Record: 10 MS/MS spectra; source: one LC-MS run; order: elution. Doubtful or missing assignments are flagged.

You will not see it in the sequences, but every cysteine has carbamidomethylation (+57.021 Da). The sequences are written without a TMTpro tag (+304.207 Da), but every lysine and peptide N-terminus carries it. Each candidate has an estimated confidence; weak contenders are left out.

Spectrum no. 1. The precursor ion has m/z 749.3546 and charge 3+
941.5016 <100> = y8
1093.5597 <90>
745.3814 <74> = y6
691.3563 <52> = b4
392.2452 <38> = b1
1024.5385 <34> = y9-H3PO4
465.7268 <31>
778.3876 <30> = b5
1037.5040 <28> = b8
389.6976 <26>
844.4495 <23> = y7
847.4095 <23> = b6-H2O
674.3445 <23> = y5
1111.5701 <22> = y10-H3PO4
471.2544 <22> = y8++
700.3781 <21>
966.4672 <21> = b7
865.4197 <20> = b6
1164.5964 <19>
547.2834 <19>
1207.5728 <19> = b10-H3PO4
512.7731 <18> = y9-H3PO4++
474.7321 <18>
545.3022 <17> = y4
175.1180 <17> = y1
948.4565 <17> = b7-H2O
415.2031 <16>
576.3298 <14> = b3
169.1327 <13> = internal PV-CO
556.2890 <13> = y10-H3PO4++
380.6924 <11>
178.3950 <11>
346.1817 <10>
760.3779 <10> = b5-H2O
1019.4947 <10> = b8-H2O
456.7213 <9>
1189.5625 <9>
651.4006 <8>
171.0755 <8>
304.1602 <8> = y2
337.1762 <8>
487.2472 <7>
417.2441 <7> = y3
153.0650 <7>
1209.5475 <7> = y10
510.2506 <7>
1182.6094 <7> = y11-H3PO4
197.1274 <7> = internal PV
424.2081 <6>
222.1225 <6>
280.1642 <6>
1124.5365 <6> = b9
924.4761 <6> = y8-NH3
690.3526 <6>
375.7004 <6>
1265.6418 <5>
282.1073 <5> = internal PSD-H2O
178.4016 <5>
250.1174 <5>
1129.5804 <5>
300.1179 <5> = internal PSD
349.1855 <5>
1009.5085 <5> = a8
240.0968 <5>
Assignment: SPSDSSTAST[+79.9663]PVAEQIER (0.99)
Modified residues: phosphorylation on T10 | Calculated mass: 2245.0436 Da | Intensity explained: 64% | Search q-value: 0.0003 | Species: Homo sapiens | Order not fixed by the main ion series: P2-S3

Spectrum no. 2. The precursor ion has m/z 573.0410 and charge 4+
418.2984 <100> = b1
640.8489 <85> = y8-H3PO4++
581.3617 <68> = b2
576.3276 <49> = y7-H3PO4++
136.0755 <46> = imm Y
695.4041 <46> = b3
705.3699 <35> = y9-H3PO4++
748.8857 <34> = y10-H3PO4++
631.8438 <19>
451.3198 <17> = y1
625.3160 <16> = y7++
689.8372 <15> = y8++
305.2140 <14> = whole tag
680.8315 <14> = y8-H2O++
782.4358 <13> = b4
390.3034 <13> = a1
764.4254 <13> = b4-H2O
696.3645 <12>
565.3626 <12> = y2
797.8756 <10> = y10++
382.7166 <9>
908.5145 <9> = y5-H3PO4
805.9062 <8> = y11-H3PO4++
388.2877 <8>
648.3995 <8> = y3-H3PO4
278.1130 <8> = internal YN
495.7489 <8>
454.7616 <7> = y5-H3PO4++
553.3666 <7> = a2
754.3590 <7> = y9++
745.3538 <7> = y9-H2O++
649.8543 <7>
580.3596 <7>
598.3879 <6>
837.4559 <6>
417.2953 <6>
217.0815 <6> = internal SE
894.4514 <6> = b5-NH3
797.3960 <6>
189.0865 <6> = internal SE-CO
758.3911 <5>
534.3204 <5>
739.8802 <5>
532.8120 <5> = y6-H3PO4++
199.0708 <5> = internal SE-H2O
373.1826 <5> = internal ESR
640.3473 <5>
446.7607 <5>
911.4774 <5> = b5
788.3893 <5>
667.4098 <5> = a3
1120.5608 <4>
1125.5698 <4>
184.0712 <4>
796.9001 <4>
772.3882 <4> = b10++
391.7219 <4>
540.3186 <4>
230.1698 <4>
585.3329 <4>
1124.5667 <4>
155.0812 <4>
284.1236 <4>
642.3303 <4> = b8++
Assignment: LYNSEESRPYT[+79.9663]NK (0.99)
Modified residues: phosphorylation on T11 | Calculated mass: 2288.1335 Da | Intensity explained: 81% | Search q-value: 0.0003 | Species: Homo sapiens | Order not fixed by the main ion series: S7-R8, P9-Y10

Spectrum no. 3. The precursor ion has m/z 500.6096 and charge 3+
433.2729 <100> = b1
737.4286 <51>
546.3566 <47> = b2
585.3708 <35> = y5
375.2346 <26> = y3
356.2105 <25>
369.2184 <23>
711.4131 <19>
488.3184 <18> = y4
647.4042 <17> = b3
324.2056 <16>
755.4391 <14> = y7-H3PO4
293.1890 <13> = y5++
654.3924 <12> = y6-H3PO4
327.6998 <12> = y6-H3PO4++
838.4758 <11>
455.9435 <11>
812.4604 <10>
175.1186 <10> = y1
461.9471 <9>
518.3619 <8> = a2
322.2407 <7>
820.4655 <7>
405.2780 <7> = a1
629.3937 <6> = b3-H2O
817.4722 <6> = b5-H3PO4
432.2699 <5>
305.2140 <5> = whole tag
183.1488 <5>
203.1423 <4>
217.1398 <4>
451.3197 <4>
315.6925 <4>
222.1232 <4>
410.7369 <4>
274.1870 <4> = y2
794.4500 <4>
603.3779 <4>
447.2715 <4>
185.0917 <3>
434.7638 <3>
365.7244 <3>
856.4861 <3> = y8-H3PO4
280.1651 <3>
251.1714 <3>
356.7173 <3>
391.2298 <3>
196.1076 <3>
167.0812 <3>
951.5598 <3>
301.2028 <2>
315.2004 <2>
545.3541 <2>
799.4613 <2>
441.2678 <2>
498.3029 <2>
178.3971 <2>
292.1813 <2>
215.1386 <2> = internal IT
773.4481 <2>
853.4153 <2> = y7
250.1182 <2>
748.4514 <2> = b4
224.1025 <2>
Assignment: QITTS[+79.9663]PITVR (0.99)
Modified residues: phosphorylation on S5 | Calculated mass: 1498.8081 Da | Intensity explained: 55% | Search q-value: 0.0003 | Species: Homo sapiens | Order not fixed by the main ion series: none

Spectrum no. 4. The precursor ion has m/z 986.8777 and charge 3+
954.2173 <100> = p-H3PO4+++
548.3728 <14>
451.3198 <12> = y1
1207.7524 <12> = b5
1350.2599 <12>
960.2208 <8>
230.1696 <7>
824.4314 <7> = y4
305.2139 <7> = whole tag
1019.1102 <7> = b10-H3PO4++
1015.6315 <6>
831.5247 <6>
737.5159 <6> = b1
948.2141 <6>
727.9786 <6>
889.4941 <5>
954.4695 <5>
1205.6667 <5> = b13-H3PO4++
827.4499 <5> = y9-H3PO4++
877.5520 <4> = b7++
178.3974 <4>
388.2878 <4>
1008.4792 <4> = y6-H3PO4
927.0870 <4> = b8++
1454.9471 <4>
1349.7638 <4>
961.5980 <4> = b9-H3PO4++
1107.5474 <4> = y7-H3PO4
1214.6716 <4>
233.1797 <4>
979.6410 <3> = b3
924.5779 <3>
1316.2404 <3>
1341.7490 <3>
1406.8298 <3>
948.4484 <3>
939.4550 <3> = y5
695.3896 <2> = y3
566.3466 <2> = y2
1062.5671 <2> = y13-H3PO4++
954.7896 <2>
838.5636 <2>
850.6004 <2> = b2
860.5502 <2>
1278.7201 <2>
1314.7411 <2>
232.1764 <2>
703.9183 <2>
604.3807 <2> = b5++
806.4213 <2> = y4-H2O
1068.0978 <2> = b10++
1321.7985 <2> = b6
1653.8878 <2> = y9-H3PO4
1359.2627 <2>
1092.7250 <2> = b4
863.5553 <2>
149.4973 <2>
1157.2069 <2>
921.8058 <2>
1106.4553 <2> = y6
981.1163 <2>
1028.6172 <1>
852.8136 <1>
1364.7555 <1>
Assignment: KIEIDNKVS[+79.9663]DEEDK (0.99)
Modified residues: phosphorylation on S9 | Calculated mass: 2957.6105 Da | Intensity explained: 59% | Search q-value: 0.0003 | Species: Homo sapiens | Order not fixed by the main ion series: none

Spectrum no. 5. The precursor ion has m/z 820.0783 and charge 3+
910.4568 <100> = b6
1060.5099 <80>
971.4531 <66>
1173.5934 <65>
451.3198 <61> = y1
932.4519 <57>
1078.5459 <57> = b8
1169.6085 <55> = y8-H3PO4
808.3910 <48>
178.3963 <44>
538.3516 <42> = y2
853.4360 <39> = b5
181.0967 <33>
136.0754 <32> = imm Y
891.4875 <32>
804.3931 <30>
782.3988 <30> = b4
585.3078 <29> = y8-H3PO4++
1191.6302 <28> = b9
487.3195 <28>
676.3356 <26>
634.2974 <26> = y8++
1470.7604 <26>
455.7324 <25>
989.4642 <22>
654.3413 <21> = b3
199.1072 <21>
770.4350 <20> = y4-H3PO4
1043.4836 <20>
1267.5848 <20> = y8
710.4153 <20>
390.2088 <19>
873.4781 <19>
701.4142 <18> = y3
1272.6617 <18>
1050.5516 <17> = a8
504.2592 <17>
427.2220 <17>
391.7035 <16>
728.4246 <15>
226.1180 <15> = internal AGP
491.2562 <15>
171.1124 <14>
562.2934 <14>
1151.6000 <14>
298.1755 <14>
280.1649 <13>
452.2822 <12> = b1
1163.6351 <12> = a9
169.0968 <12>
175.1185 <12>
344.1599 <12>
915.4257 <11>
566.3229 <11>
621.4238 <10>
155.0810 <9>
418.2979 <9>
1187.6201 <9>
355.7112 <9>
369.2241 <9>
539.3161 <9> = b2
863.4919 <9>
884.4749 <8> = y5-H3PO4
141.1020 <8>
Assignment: FSDQAGPAIPTSNS[+79.9663]YSK (0.95)
Modified residues: phosphorylation on S14 | Calculated mass: 2457.2074 Da | Intensity explained: 40% | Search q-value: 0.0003 | Species: Homo sapiens | Order not fixed by the main ion series: P7-A8, P10-S14

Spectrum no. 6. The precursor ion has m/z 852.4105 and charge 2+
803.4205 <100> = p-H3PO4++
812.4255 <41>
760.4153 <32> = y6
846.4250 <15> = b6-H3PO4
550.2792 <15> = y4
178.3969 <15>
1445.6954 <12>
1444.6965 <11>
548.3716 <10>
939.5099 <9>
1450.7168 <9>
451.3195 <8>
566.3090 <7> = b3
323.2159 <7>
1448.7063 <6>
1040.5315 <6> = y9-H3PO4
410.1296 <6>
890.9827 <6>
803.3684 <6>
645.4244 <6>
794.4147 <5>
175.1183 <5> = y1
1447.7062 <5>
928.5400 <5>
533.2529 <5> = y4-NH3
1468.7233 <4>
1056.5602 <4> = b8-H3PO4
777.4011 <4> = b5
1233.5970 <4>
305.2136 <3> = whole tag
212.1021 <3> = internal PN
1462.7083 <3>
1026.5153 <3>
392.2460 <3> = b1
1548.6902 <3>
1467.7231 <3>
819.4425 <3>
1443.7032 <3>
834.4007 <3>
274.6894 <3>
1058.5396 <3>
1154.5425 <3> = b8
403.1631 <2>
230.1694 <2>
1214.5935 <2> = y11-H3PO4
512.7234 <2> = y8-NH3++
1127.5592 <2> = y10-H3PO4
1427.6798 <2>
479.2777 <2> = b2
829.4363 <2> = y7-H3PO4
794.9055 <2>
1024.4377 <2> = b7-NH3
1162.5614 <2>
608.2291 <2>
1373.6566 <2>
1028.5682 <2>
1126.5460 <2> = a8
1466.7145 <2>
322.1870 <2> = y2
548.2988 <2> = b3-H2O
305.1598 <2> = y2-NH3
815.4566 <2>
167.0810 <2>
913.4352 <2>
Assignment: SSSPNS[+79.9663]PLPMFR (0.99)
Modified residues: phosphorylation on S6 | Calculated mass: 1702.8074 Da | Intensity explained: 50% | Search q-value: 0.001 | Species: Homo sapiens | Order not fixed by the main ion series: P4-N5, P7-L8, P9-M10

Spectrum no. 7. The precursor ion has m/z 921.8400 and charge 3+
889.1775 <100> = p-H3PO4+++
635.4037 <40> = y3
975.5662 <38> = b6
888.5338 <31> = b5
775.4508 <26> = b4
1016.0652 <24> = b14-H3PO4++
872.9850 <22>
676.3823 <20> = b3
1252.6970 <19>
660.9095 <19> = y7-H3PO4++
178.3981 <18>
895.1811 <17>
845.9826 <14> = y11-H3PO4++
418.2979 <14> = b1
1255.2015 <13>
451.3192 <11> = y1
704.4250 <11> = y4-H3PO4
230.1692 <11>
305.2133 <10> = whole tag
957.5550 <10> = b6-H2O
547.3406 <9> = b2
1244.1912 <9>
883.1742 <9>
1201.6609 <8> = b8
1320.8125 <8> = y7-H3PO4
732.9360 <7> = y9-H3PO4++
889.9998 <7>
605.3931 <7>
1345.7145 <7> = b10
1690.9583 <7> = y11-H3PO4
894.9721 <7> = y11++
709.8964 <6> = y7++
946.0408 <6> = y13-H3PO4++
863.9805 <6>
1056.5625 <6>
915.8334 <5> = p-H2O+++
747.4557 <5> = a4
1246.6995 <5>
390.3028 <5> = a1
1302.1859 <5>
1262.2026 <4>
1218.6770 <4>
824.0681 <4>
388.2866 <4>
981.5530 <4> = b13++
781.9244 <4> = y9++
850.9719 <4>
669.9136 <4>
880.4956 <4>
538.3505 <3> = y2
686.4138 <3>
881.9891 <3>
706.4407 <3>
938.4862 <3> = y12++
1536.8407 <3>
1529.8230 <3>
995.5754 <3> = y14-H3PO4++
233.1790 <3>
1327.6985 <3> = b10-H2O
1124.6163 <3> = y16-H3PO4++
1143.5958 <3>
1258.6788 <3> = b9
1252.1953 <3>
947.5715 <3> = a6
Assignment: IEEVLSPEGSPSKS[+79.9663]PSK (0.98)
Modified residues: phosphorylation on S14 | Calculated mass: 2762.4925 Da | Intensity explained: 70% | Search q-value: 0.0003 | Species: Homo sapiens | Order not fixed by the main ion series: P7-E8, P11-K13

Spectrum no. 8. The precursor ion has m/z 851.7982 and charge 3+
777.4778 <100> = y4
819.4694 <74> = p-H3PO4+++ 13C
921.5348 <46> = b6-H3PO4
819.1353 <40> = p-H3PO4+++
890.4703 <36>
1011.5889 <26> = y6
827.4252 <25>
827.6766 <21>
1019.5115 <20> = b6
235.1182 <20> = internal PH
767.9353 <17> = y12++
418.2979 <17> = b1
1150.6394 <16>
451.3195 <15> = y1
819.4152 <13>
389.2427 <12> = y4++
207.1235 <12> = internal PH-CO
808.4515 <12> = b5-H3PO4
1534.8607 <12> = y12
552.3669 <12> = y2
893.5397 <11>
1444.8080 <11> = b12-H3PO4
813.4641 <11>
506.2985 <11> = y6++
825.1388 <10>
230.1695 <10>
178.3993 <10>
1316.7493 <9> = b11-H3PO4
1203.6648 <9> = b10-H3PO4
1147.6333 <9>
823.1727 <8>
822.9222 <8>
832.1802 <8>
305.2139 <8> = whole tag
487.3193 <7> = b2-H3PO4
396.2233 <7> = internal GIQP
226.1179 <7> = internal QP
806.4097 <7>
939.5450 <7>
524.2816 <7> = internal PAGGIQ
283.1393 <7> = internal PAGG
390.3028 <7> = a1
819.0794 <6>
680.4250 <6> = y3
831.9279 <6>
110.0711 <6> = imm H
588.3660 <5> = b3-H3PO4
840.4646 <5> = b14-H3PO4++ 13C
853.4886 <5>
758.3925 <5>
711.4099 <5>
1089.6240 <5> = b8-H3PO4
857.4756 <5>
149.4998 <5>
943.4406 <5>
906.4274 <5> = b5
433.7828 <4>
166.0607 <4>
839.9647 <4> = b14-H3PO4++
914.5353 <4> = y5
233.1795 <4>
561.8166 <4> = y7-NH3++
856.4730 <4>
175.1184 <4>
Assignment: IS[+79.9663]TYGLPAGGIQPHPQTK (0.80) / IST[+79.9663]YGLPAGGIQPHPQTK (0.20)
The doubt is over which residue is modified.
Species: Homo sapiens

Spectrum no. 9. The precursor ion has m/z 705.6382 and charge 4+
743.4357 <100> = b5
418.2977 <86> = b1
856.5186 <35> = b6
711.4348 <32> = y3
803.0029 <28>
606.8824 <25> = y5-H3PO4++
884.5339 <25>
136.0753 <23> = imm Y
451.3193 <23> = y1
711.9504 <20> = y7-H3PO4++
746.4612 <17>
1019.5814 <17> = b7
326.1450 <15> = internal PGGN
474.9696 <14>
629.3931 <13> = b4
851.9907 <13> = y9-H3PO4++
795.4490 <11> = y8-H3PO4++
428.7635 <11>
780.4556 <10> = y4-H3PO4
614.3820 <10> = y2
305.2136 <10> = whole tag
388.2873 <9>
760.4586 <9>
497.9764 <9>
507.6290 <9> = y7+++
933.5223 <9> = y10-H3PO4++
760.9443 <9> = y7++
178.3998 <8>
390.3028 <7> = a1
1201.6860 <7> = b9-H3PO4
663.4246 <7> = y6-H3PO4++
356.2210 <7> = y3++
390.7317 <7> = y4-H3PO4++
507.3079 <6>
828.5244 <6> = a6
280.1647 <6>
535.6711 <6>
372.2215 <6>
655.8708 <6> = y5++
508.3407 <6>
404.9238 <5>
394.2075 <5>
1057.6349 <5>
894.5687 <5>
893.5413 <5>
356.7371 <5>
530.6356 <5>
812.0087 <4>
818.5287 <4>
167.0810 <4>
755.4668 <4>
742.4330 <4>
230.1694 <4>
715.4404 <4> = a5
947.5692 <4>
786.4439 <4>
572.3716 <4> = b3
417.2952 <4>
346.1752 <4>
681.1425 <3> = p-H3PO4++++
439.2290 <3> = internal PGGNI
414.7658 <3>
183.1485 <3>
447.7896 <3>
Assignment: IPGGNIYIS[+79.9663]PLKS[+79.9663]PYK (0.99)
Modified residues: phosphorylation on S9 and phosphorylation on S13 | Calculated mass: 2818.5257 Da | Intensity explained: 69% | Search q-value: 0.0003 | Species: Homo sapiens | Order not fixed by the main ion series: P2-G3, I8-S9, P10-L11, K12-S13

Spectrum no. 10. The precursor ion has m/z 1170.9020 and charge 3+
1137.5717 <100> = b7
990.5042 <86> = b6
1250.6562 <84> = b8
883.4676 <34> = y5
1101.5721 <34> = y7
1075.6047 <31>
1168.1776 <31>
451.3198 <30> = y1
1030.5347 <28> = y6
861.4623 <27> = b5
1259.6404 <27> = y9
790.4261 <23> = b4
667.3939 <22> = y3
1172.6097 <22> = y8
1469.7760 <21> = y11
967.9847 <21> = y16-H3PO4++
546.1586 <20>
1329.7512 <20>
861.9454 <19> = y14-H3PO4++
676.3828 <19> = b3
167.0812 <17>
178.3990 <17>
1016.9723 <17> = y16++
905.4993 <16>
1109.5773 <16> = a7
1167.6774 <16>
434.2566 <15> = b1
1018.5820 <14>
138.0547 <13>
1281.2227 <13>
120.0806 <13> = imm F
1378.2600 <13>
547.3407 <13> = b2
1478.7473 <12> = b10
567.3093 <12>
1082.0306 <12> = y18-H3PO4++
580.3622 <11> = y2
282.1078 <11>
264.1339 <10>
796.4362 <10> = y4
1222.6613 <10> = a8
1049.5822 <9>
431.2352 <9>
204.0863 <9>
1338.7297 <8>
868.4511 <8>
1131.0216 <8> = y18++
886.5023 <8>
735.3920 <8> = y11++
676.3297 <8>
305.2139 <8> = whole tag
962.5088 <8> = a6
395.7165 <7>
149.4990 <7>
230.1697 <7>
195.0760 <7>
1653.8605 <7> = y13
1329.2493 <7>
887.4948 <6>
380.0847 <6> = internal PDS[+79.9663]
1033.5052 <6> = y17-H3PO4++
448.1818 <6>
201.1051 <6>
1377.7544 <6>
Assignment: ELENAEFIPMPDS[+79.9663]PSPLSAAFSESEK (0.85) / ELENAEFIPMPDSPS[+79.9663]PLSAAFSESEK (0.15)
The doubt is over which residue is modified.
Modified residues: phosphorylation on S13 | Calculated mass: 3509.6810 Da | Intensity explained: 68% | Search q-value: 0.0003 | Species: Homo sapiens | Order not fixed by the main ion series: P9-M10, P11-S13, P14-S15, P16-L17

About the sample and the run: Species sampled: Homo sapiens. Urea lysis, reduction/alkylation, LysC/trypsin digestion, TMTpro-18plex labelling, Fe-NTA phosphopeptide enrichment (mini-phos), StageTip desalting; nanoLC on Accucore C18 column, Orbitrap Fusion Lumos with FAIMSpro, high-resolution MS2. Experimental condition: extract: phosphopeptide enrichment (Fe-NTA). The digest was prepared with trypsin. Instrument used: Orbitrap Fusion Lumos. Fragmentation used: HCD.